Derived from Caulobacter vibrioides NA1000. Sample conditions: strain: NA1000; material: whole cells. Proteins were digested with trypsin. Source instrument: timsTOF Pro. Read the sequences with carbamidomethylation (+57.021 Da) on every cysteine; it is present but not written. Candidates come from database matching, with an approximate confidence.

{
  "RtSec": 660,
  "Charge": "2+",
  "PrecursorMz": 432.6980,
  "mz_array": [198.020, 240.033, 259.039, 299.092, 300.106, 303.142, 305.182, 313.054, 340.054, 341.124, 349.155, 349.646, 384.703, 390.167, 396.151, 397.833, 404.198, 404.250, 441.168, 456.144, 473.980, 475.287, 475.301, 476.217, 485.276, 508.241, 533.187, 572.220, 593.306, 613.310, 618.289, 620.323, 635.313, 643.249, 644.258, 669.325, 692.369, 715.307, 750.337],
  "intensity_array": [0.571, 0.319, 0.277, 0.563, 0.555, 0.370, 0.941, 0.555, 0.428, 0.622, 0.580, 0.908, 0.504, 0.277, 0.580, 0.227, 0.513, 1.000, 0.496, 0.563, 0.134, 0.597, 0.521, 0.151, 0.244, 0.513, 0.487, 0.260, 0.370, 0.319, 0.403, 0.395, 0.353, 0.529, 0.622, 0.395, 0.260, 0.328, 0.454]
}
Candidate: NDCAVSAK, probability 0.99
Calculated mass: 863.3807 Da | Mass error: +0.8 ppm | Explained intensity: 21% | Cleavages seen: 5 of 7 | From protein: DNA 3'-5' helicase (addA, A0A0H3CCR6) | Position in protein: 839-846
Fragment assignments: 404.250: y4, 305.182: y3, 475.287: y5, 750.337: y7, 618.289: y6-NH3, 635.313: y6